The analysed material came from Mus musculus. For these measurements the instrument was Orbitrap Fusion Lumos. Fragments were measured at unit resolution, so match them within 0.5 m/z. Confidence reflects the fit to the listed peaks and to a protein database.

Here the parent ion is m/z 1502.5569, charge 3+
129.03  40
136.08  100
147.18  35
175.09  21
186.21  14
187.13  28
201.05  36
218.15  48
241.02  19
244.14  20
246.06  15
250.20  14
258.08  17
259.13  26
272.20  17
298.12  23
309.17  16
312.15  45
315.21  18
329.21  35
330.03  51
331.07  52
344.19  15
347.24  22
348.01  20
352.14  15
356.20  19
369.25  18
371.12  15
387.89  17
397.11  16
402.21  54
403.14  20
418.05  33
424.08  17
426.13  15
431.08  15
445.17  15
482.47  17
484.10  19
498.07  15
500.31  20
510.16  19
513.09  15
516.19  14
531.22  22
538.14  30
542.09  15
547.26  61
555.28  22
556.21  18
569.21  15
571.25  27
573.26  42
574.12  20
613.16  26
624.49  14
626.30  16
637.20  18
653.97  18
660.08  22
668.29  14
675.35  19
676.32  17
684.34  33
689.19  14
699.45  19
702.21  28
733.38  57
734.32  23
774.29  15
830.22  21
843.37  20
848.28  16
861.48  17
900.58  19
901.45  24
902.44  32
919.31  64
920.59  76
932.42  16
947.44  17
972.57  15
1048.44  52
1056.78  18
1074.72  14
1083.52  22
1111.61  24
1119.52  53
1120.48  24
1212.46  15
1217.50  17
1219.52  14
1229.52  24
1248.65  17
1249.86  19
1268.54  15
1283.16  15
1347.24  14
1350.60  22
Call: unknown